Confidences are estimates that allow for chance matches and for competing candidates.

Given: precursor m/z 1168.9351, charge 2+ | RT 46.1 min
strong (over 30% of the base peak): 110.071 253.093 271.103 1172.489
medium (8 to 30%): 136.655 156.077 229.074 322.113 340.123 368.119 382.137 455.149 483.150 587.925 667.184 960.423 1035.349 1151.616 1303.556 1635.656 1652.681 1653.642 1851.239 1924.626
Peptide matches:
* SDHDDDGYEMPDREEFQHD (90%)
Elemental formula: C95H129N27O41S
Intensity explained: 71%
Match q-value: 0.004
Measured neutral mass: 2335.856 Da
Peak labels: [(110.07, "Imm-H"), (253.09, "y2-H2O+"), (271.10, "y2+"), (322.11, "b3-H2O+"), (340.12, "b3+"), (368.12, "int DHD"), (382.14, "y3-NH3+"), (455.15, "b4+"), (667.18, "b6-H2O+"), (960.42, "y7+"), (1172.49, "y9+"), (1303.56, "y10+"), (1635.66, "y13-NH3+"), (1652.68, "y13+")]

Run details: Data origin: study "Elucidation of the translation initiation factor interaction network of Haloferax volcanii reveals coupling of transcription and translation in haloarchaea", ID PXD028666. The sample analysed here came from Haloferax volcanii. Nickel-chelating Sepharose affinity eluates dialyzed, trypsin digested, C18 desalted; nanoLC on 50 cm C18 column, Orbitrap Velos Pro, data-dependent CID or HCD MS/MS; Proteome Discoverer SEQUEST search. Recorded for this sample: material: cytoplasmic extract, nickel affinity eluate; extract: His6-tag co-affinity isolation, tryptic digest. The protein sample was treated with trypsin for digestion. Acquired on LTQ Orbitrap Velos with HCD.